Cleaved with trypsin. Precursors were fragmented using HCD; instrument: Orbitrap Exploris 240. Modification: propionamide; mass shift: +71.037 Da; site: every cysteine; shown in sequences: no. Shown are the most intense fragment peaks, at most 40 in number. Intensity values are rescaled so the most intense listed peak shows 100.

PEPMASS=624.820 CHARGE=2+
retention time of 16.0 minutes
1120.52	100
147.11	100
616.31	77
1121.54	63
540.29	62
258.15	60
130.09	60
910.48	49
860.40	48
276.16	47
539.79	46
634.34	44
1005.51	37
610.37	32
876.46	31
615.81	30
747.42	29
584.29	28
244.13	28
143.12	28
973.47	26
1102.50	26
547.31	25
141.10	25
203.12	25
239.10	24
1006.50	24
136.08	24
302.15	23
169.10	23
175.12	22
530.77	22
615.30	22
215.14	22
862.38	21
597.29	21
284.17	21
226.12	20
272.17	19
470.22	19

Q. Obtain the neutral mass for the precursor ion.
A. 1247.625 Da, from (m/z − 1.00728) × 2.

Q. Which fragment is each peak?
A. y1-NH3 at 130.09; y1 at 147.11; b2-H2O at 226.12; b2 at 244.13; y2-H2O at 258.15; y2 at 276.16; y5 at 547.31; b5-H2O at 597.29; b5 at 615.30; p-H2O 2+ at 615.81; p-NH3 2+ at 616.31; y6 at 634.34; y7 at 747.42; b8 at 860.40; y8 at 876.46; b9 at 973.47; y9 at 1005.51; b10 at 1102.50; y10 at 1120.52

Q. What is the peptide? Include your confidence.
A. KDEELSSALEK [firm, 99%]